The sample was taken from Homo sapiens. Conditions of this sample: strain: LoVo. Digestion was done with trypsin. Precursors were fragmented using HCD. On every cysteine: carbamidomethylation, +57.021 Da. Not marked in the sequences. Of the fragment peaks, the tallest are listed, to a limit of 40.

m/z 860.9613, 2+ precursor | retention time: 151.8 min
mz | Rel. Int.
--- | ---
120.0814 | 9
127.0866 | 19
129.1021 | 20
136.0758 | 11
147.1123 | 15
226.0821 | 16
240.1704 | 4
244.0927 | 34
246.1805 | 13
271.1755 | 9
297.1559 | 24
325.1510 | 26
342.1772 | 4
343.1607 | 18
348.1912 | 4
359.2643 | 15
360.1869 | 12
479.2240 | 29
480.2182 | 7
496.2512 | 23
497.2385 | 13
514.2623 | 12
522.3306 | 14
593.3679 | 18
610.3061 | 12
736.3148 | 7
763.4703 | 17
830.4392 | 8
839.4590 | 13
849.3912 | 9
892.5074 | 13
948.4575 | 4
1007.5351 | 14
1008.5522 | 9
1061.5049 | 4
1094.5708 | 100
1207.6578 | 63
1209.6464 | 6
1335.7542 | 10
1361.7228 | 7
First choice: ENVK[+43.0058]ISDEGIAYLVK (confident)
PTMs: carbamylation on K4
Formula: C76H125N19O26
Theoretical neutral mass: 1719.9043 Da
Precursor error: +2.2 ppm
Intensity explained: 71%
Organism: Homo sapiens
Stretches of unproven order: E1-N2, G9-I10
Fragment matches: {"y1-H2O": 129.1021, "imm Y": 136.0758, "y1": 147.1123, "b2-H2O": 226.0821, "b2": 244.0927, "y2": 246.1805, "VK[+43.0058] internal": 271.1755, "b3-H2O": 325.1510, "b3": 343.1607, "IAY internal": 348.1912, "y3": 359.2643, "b4-H2O": 496.2512, "b4-NH3": 497.2385, "b4": 514.2623, "y4": 522.3306, "y5": 593.3679, "y7": 763.4703, "y8": 892.5074, "y9": 1007.5351, "y10": 1094.5708, "y11": 1207.6578, "y12-NH3": 1361.7228}